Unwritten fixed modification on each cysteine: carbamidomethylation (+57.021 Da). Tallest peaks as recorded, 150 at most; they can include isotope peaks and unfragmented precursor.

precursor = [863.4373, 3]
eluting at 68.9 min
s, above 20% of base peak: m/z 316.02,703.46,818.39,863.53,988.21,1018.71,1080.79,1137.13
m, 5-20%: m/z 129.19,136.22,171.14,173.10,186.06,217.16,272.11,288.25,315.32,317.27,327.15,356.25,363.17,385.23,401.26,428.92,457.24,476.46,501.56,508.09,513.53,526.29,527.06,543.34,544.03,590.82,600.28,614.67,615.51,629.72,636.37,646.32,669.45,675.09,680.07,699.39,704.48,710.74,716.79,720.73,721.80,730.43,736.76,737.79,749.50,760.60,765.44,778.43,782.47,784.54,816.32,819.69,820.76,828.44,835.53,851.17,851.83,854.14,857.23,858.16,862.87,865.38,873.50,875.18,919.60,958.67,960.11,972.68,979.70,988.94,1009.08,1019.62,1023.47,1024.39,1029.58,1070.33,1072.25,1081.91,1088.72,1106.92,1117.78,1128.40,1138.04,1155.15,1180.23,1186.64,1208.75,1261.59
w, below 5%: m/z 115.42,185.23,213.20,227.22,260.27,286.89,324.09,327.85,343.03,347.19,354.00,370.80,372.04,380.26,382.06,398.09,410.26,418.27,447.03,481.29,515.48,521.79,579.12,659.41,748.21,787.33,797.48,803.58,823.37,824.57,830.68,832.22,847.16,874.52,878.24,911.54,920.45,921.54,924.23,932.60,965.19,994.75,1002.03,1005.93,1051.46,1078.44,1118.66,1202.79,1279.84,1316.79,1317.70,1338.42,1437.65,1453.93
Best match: TDVINAGGDWQDKAVVTDGGIITSR (confident)
Modified residues: none
Calculated monoisotopic mass: 2587.2878 Da
Backbone bonds with an ion: 16 of 24
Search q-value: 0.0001
Species: Methylorubrum extorquens
Precursor neutral mass: 2587.290 Da
Order not shown by the fragments: T1-D2, G7-D9, Q11-D12, K13-A14, G20-I21, T23-R25
Explained peaks:
* 1080.79 = y21^2+
* 316.02 = b3
* 988.21 = y19^2+
* 703.46 = y7
* 818.39 = y8
* 1018.71 = y10
* 1137.13 = y22^2+
* 217.16 = b2
* 919.60 = y9
* 646.32 = y6
* 363.17 = y3
* 543.34 = b5
* 1029.58 = b10
* 835.53 = b16^2+
* 1186.64 = y23^2+
* 873.50 = y16^2+
* 704.48 = y7 isotope
* 1023.47 = y20^2+
* 288.25 = a3
* 1019.62 = y10 isotope
* 476.46 = y4
* 526.29 = b5-NH3
* 1117.78 = y11
* 1316.79 = y13
* 1118.66 = y11 isotope
* 920.45 = y9 isotope

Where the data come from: Organism: Methylorubrum extorquens PA1. Experimental condition: strain: PA1; material: bacterial cells; setting: in planta (Arabidopsis thaliana phyllosphere). Proteins were digested with trypsin. Which instrument and fragmentation? Orbitrap Fusion and HCD. Fragment masses are of low resolution, good to about 0.5 m/z.